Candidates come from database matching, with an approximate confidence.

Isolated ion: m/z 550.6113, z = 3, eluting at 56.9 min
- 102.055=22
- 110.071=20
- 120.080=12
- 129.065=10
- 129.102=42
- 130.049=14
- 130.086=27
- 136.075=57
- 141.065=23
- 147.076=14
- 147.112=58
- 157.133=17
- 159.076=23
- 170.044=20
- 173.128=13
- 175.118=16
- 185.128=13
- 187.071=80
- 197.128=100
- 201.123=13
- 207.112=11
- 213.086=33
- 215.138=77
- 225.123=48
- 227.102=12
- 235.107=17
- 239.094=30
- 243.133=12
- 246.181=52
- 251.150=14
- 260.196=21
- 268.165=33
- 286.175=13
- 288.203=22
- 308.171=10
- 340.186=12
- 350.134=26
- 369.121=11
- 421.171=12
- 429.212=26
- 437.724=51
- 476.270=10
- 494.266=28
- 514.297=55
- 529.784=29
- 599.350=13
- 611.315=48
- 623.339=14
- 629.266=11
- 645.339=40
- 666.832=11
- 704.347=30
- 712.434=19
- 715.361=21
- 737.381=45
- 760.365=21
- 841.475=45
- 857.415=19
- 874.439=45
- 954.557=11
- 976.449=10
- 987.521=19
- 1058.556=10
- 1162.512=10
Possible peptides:
1. ELGEYALHNFTEVK [confident, 99%]
Chemical formula: C75H112N18O24; Theoretical neutral mass: 1648.8097 Da; Precursor error: +1.4 ppm; Measured neutral mass: 1648.812 Da; Order taken from the database: E1-L2, G3-E4, T11-E12
Labelled peaks:
a1 102.055
H immonium 110.071
F immonium 120.080
y1-H2O 129.102
y1-NH3 130.086
Y immonium 136.075
y1 147.112
int(AL-CO) 157.133
int(GE-CO) 159.076
int(AL) 185.128
int(GE) 187.071
int(YA-CO) 207.112
a2 215.138
b2-H2O 225.123
int(YA) 235.107
b2 243.133
y2 246.181
int(LH) 251.150
int(GEY) 350.134
int(GEYA) 421.171
y7-NH3^2 429.212
y7^2 437.724
y4 476.270
y8^2 494.266
y9^2 529.784
y10^2 611.315
y5 623.339
y11-H2O^2 666.832
y12^2 704.347
y6 737.381
y7-NH3 857.415
y7 874.439
y8 987.521
y9 1058.556

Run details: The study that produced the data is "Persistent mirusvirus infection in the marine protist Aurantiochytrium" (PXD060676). Conditions of this sample: organism: Aurantiochytrium limacinum; strain: ATCC MYA-1381. Proteins were digested with trypsin. Instrument: Orbitrap Fusion Lumos, HCD.